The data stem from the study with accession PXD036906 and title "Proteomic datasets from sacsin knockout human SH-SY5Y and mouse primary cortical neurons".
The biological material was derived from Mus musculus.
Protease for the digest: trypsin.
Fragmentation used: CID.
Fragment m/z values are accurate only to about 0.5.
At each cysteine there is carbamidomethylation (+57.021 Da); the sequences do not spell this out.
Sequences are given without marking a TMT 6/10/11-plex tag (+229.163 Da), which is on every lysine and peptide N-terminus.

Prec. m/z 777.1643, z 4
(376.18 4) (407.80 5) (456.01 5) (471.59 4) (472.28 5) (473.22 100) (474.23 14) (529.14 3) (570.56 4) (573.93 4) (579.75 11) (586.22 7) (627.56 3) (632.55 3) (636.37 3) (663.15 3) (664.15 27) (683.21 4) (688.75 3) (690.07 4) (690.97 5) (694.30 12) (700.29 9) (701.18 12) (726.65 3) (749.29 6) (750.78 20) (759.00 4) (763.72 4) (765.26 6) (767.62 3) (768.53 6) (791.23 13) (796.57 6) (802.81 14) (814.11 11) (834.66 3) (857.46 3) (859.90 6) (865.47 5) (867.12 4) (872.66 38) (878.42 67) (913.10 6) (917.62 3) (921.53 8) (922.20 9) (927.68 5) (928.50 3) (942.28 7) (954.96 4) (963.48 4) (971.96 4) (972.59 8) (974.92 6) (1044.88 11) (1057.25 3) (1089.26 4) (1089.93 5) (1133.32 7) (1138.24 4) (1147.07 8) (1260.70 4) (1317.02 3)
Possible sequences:
#1 EITQIQDTNDINDITYADLNLPK 99%
Formula: C130[13C]8H223N31[15N]2O47; Monoisotopic mass: 3104.6283 Da; Intensity explained: 41%; Bond coverage: 13 of 22
Explained peaks:
  473.22 y(2)
  750.78 b(11)^2+
  474.23 y(2) isotope
  701.18 b(4)
  694.30 b(10)^2+
  814.11 b(5)
  579.75 b(8)^2+
  1044.88 b(16)-H2O^2+
  922.20 b(14)^2+
  700.29 y(4)
  1147.07 b(18)^2+
  942.28 b(6)
  586.22 y(3)
  859.90 y(13)^2+
  376.18 y(1)
  1057.25 b(7)